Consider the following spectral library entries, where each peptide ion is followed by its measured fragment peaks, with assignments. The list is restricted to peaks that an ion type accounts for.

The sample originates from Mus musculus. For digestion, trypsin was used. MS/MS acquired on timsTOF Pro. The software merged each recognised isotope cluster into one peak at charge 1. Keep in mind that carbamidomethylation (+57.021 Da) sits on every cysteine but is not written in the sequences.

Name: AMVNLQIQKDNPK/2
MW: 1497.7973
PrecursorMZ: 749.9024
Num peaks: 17
358.203 10 y3
416.198 10 b4
469.276 7 NLQI internal
583.316 10 y5-H2O
590.811 10 y10-NH3(2+)
601.320 20 y5
640.303 8 b6-NH3
648.867 16 y11(2+)
712.355 11 y6-NH3
729.387 43 y6
741.398 8 precursor-NH3(2+)
824.472 7 y7-H2O
842.472 34 y7
898.471 5 b8
970.549 25 y8
1197.640 47 y10
1498.799 100 precursor
How sure: 99%

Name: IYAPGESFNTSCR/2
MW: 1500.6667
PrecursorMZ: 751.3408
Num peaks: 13
249.155 2 a2
277.151 6 b2
284.123 4 PGE internal
422.175 2 y3
637.268 10 y5
784.340 8 y6
871.373 15 y7
1000.421 2 y8
1057.435 8 y9
1136.475 7 y10-H2O
1154.488 100 y10
1208.511 3 y11-NH3
1225.528 44 y11
How sure: 99%

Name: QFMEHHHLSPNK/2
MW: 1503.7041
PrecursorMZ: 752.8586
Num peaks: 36
275.124 5 HH internal
276.132 5 b2
340.199 4 y3-H2O
341.189 6 y3-NH3
358.208 44 y3
389.160 6 b3-H2O
398.149 7 MEH internal
427.231 8 y4-H2O
445.241 33 y4
536.214 5 b4
558.323 15 y5
614.275 11 b10-NH3(2+)
655.259 6 b5-H2O
656.243 14 b5-NH3
695.379 33 y6
792.319 9 b6-H2O
793.313 26 b6-NH3
810.336 25 b6
815.426 9 y7-NH3
832.447 35 y7
929.367 7 b7-H2O
930.376 28 b7-NH3
947.401 11 b7
969.506 24 y8
1042.480 4 b8-H2O
1043.454 21 b8-NH3
1060.483 13 b8
1081.521 5 y9-NH3
1098.540 9 y9
1129.496 32 b9-H2O
1147.511 15 b9
1229.577 24 y10
1340.600 6 b11-H2O
1358.601 32 b11
1376.654 14 y11
1504.710 100 precursor
How sure: 99%

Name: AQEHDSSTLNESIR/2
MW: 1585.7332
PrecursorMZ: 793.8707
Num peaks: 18
375.232 1 y3
466.202 2 b4
504.270 1 y4
581.228 4 b5
618.312 3 y5
731.406 3 y6
749.838 2 y13-NH3(2+)
755.291 2 b7
832.448 3 y7
838.331 2 b8-H2O
919.487 3 y8
1006.512 11 y9
1121.539 10 y10
1258.598 12 y11
1369.625 5 y12-H2O
1387.641 8 y12
1515.691 3 y13
1586.737 100 precursor
How sure: 99%

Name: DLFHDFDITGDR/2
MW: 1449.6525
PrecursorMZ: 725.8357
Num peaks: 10
561.292 27 y5
628.273 8 b5
676.324 11 y6
717.317 5 precursor-NH3(2+)
823.395 34 y7
890.361 6 b7
938.421 54 y8
1075.479 69 y9
1222.550 18 y10
1450.666 100 precursor
How sure: 99%